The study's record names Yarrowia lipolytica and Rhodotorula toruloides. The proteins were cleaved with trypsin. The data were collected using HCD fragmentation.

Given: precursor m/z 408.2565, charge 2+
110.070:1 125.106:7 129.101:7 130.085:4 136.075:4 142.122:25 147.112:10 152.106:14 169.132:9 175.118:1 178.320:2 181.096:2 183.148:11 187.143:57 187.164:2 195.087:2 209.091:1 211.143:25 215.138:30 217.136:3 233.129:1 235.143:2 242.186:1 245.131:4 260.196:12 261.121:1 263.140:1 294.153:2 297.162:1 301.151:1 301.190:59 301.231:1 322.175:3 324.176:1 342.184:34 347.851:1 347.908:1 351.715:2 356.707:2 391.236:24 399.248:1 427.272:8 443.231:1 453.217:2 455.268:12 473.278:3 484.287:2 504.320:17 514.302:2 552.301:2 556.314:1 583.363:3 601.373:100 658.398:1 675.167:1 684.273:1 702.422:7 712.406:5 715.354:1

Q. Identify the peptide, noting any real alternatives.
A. LTPLMLK - 99%

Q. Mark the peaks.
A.
ion	m/z
y1	147.112
y2	260.196
y3	391.236
y4	504.320
y5	601.373
y5 2+	301.190
y6	702.422
y6 2+	351.715
b2	215.138
b5	556.314
y1-H2O	129.101
y1-NH3	130.085
y2-H2O	242.186
a2	187.143
precursor-H2O 2+	399.248
PL-CO internal	183.148
PL internal	211.143
LM-CO internal	217.136
LM internal	245.131
PLM internal	342.184
TPLM internal	443.231
PLML internal	455.268

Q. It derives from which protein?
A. RHTO0S12e02982g1_1 (RHTO0S_12e02982g, A0A061BH55, Rhodotorula toruloides), residues 131 to 137 (shared; other genes: 1).

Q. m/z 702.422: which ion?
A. You are looking at y6 at m/z 702.422, which corresponds to the last 6 residues (TPLMLK), charge 1+.